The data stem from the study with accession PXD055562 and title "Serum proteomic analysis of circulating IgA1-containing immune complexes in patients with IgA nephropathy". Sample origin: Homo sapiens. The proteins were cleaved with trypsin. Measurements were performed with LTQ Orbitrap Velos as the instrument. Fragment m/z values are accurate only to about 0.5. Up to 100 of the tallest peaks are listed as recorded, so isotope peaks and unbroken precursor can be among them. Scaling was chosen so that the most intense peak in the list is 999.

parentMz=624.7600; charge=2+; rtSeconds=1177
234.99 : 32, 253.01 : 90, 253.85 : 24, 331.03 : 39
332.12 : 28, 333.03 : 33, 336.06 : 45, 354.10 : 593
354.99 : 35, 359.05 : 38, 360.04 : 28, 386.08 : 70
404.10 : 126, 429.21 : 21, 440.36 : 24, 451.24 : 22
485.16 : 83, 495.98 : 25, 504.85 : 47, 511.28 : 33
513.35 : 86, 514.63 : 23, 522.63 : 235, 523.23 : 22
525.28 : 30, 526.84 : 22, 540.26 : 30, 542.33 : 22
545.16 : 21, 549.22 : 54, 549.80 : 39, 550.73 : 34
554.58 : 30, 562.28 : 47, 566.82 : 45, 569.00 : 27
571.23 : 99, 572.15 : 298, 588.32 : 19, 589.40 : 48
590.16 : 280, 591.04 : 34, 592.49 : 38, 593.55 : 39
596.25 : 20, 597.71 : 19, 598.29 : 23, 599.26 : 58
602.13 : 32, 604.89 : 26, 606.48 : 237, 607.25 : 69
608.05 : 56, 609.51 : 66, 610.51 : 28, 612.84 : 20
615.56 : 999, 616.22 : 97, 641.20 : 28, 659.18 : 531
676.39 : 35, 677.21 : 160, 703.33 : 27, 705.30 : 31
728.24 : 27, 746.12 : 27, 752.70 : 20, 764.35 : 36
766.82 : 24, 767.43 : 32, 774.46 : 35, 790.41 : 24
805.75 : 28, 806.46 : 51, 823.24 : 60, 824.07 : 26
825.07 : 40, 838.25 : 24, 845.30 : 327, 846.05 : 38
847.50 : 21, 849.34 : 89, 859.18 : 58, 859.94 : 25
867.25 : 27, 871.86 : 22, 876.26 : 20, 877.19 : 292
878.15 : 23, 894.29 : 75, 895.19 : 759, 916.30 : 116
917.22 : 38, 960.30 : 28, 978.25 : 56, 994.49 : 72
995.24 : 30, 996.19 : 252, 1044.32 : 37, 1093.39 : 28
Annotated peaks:
- y2, 253.01
- y3, 354.10
- y4, 485.16
- y5, 572.15
- y6, 659.18
- y7, 845.30
- y8, 916.30
- y9, 1044.32
- y9^2, 522.63
- b3, 333.03
- b4, 404.10
- b5, 590.16
- b6, 677.21
- b8, 895.19
- b9, 996.19
- b10, 1093.39
- y2-18, 234.99
- y3-18, 336.06
- y6-18, 641.20
- b4-18, 386.08
- b8-18, 877.19
- b9-18, 978.25
- precursor-18^2, 615.56
- y3 13C, 354.99
- b5 13C, 591.04
- y8 13C, 917.22
Putative peptide: TCQAWSSMTPH
Probability correct: 0.99
PTMs: none; Calculated mass: 1247.5063 Da; Matched intensity: 66%; Bond coverage: 9 of 10; Observed mass: 1247.505 Da; Peptide ends: one end was not made by the enzyme